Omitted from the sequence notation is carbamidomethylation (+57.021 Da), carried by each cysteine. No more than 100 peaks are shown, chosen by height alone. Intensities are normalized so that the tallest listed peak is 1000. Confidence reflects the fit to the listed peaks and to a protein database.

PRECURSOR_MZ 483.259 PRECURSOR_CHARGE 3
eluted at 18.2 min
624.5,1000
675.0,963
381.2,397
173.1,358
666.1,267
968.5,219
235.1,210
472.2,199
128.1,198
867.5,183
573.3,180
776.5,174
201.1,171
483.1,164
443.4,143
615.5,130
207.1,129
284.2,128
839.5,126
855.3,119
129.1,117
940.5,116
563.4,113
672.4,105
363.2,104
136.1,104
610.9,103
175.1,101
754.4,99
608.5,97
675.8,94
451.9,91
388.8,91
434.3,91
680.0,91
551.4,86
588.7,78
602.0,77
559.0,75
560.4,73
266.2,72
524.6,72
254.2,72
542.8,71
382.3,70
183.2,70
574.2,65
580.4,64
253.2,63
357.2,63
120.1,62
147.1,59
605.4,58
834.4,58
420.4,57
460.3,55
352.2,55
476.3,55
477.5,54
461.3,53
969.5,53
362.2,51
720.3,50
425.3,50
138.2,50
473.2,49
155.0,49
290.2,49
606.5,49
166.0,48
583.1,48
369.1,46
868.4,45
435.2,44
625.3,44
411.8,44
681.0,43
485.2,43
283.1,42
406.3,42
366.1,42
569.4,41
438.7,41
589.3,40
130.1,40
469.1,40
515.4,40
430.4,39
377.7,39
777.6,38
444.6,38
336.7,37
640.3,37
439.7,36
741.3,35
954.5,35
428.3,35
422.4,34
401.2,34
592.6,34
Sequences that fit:
1. VTAERDPANLPHK (99%)
Chemical formula: C62H102N20O20
Calculated mass: 1446.7579 Da
Explained intensity: 41%
Cleavages seen: 9 of 12
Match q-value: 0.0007
Precursor neutral mass: 1446.755 Da
Matched peaks:
- 147.1: y1
- 284.2: y2
- 381.2: y3
- 608.5: y5
- 776.5: y7
- 388.8: y7(2+)
- 624.5: y11(2+)
- 675.0: y12(2+)
- 201.1: b2
- 401.2: b4
- 672.4: b6
- 954.5: b9
- 266.2: y2-18
- 363.2: y3-18
- 476.3: y4-18
- 615.5: y11-18(2+)
- 183.2: b2-18
- 254.2: b3-18
- 173.1: a2
- 382.3: y3+i
- 777.6: y7+i

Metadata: Species listed for the study: Rhizobium sp. Leaf68 and Sphingomonas sp. Leaf257. Proteolysis: trypsin. Instrument: Orbitrap Fusion; fragmentation: HCD. Low-resolution MS/MS; allow 0.5 m/z on fragment masses.